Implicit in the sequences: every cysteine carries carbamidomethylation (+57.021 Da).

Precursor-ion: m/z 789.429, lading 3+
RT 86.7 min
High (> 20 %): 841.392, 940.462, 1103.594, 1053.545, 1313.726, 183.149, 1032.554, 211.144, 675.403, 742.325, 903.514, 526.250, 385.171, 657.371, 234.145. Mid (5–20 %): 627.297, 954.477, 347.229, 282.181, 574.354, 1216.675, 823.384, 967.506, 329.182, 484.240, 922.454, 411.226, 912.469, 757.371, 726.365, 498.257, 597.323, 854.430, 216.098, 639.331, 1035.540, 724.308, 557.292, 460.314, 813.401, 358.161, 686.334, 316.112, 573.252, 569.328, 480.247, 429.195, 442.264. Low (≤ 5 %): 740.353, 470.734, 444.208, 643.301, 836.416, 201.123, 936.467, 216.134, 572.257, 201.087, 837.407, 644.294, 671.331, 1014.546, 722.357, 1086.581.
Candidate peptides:
1) VPTADLEDVLPLAEDITNILSK, probability 98%
Elemental formula: C105H176N24O37
Explained intensity: 84%
Backbone bonds with an ion: 15 of 21
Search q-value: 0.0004
Protein's organism: Homo sapiens
Order not shown by the fragments: V1-D5, D15-I16, S21-K22
Fragment ions:
234.145 y2
347.229 y3
460.314 y4
574.354 y5
675.403 y6
903.514 y8
1032.554 y9
1103.594 y10
1216.675 y11
1313.726 y12
657.371 y12++
484.240 b5
597.323 b6
726.365 b7
841.392 b8
940.462 b9
1053.545 b10
216.134 y2-H2O
1014.546 y9-H2O
823.384 b8-H2O
922.454 b9-H2O
1035.540 b10-H2O
569.328 a6
813.401 a8
912.469 a9
183.149 LP-CO internal
201.087 AE internal
201.123 LS internal
211.144 LP internal
216.098 TN internal
282.181 PLA internal
316.112 AED internal
329.182 ITN internal
358.161 DLE internal
385.171 PTAD internal
411.226 PLAE internal
429.195 ADLE internal
442.264 ITNI internal
444.208 DITN internal
498.257 PTADL internal
526.250 PLAED internal
627.297 PTADLE internal
639.331 PLAEDI internal

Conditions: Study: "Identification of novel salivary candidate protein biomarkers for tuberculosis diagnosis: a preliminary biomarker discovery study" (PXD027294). The sample was sourced from Homo sapiens. Experimental condition: material: saliva. The protein sample was treated with trypsin for digestion. Spectra were acquired by HCD fragmentation; the instrument was Q Exactive.